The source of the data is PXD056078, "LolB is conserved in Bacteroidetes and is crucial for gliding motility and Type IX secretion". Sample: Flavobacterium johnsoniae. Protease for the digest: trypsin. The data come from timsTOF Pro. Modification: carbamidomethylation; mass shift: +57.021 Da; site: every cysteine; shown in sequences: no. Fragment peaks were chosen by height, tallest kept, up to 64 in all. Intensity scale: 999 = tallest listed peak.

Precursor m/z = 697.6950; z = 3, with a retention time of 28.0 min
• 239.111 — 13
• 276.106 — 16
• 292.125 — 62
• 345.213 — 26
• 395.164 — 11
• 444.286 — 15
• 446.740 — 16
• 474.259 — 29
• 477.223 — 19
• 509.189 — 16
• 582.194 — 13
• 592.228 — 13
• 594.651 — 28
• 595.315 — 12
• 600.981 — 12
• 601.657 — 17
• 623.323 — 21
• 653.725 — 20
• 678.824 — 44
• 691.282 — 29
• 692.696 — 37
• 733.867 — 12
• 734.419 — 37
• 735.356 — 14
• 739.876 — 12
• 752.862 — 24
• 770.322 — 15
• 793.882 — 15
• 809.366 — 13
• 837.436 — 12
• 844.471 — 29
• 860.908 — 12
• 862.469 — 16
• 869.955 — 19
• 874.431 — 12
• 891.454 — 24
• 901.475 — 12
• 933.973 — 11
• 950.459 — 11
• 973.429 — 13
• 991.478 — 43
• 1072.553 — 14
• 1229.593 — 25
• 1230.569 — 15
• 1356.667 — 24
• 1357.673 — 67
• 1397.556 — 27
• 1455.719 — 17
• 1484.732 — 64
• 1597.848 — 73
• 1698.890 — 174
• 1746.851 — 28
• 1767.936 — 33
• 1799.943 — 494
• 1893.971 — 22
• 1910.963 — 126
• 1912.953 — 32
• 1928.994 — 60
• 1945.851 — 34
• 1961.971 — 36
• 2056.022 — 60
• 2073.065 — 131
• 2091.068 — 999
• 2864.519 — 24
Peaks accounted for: 292.125 b(2), 345.213 y(3), 474.259 y(4), 678.824 y(11)++, 733.867 y(12)-H2O++, 734.419 y(6), 752.862 b(12)++, 844.471 y(7)-H2O, 862.469 y(7), 891.454 y(15)-H2O++, 1229.593 b(10), 1356.667 y(11), 1357.673 b(11), 1484.732 y(12), 1597.848 y(13), 1698.890 y(14), 1746.851 b(14), 1799.943 y(15), 1910.963 y(16)-NH3, 2091.068 parent
Putative IDs:
1) YQTTLKPMHEQFIEPTK	0.99
Molecular formula: C95H147N23O28S
Theoretical neutral mass: 2090.0507 Da
Precursor mass error: +6.0 ppm
Explained intensity: 70%
Cleavages seen: 10 of 16
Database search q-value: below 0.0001
Protein match: Uridine kinase (SAMN05444388_102649, A0A1M5JQT4)
Location: 157-173
Neutral mass: 2090.063 Da